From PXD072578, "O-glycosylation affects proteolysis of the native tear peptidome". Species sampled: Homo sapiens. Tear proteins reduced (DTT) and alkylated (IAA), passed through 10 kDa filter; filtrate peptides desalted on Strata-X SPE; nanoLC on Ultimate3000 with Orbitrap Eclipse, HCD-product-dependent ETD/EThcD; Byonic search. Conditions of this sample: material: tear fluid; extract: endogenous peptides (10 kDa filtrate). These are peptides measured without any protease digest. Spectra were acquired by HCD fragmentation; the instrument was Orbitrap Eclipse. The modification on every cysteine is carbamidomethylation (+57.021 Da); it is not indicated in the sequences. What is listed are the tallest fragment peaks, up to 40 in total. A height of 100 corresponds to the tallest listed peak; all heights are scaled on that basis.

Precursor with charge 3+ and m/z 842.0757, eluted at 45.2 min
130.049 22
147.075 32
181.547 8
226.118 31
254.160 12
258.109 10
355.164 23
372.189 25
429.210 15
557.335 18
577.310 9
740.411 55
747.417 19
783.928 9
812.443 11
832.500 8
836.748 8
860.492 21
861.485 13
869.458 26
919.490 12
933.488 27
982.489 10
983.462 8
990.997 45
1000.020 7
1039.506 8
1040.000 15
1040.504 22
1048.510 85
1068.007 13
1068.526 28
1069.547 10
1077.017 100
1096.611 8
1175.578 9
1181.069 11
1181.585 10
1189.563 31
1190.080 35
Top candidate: RPPPEGLLPRPPGDSGNQDDGPQQ (firm, 99%)
Modifications: none | Monoisotopic mass: 2523.2102 Da | Precursor error: -2.0 ppm | Intensity explained: 87% | Backbone bonds with an ion: 14 of 23 | Protein match: Proline-rich protein 4 (PRR4, Q16378) | Protein positions: 48-71 | Protein's organism: Homo sapiens | Stretches of unproven order: R1-P2, P3-E5, G6-L7, P9-R10, P11-D14, P22-Q23
Annotated peaks: y1 147.075, y3 372.189, y4 429.210, b2 254.160, b5 577.310, b7 747.417, b8 860.492, b10²⁺ 557.335, b14²⁺ 740.411, b15²⁺ 783.928, b16²⁺ 812.443, b17²⁺ 869.458, b18²⁺ 933.488, b19²⁺ 990.997, b20²⁺ 1048.510, b21²⁺ 1077.017, b23²⁺ 1189.563, y1-NH3 130.049, y2-NH3 258.109, y3-NH3 355.164, y23-H2O²⁺ 1175.578, b10-NH3 1096.611, b19-NH3²⁺ 982.489, b20-H2O²⁺ 1039.506, b20-NH3²⁺ 1040.000, b21-H2O²⁺ 1068.007, b21-NH3²⁺ 1068.526, b23-NH3²⁺ 1181.069, a8 832.500, internal PQ 226.118, b20-NH3²⁺ 13C 1040.504